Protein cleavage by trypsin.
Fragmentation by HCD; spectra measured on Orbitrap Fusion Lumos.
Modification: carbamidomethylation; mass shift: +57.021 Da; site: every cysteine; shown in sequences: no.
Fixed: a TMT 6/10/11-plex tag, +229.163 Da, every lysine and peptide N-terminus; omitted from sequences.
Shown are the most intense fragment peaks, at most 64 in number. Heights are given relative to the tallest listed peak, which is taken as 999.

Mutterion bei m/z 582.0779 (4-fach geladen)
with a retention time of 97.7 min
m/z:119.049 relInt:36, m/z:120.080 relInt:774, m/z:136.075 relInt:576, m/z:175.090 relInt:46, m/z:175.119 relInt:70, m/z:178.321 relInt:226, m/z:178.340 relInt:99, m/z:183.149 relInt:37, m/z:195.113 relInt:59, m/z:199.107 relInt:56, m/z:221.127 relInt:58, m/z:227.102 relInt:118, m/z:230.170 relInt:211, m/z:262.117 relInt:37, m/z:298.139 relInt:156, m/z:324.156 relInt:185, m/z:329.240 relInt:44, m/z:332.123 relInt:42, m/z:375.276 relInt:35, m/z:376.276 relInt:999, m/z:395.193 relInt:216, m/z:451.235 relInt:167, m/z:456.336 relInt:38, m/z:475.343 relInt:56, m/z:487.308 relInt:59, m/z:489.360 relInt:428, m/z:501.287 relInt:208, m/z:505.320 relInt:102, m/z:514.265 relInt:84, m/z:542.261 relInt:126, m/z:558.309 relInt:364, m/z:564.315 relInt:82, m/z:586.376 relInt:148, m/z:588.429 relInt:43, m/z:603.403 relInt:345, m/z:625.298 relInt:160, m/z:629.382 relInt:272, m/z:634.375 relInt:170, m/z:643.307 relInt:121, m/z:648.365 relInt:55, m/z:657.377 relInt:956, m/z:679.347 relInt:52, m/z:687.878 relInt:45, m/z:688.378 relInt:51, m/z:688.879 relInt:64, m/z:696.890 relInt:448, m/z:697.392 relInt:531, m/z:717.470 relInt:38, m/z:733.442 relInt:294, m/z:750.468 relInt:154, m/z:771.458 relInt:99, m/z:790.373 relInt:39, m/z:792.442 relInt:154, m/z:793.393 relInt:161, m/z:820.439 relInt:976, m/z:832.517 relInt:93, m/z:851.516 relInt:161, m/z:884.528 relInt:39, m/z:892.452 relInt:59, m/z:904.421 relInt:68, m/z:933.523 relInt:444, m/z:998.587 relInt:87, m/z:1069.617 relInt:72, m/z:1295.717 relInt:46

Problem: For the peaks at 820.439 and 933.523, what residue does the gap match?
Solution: Peak-to-peak difference 113.084; matches leucine or isoleucine (L/I), residue mass 113.084.

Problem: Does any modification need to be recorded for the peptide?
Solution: No, there is none to report.

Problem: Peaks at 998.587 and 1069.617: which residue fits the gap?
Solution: The peaks are 71.030 apart, matching alanine (A) with residue mass 71.037.

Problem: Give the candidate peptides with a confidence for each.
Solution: {"VGDGVYLPPEAFTFNIK": "99%"}

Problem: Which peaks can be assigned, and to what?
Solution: 120.080 -> F immonium; 136.075 -> Y immonium; 195.113 -> internal PP; 199.107 -> internal PE-CO; 227.102 -> internal PE; 230.170 -> tag ion; 262.117 -> internal FN; 298.139 -> internal PEA; 324.156 -> internal PPE; 329.240 -> b1; 376.276 -> y1; 395.193 -> internal PPEA; 489.360 -> y2; 501.287 -> b3; 542.261 -> internal PPEAF; 558.309 -> b4; 586.376 -> y3-NH3; 603.403 -> y3; 629.382 -> a5; 643.307 -> internal PPEAFT; 648.365 -> y9(2+); 657.377 -> b5; 687.878 -> y10-H2O(2+); 688.378 -> y10-NH3(2+); 688.879 -> y10-NH3(2+)+i; 696.890 -> y10(2+); 697.392 -> y10(2+)+i; 733.442 -> y4-NH3; 750.468 -> y4; 792.442 -> a6; 820.439 -> b6; 851.516 -> y5; 933.523 -> b7; 998.587 -> y6; 1069.617 -> y7; 1295.717 -> y9

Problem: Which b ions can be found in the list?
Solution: b1, b3, b4, b5, b6 and b7.

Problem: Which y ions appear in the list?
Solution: y1, y2, y3, y4, y5, y6, y7, y9 and y10.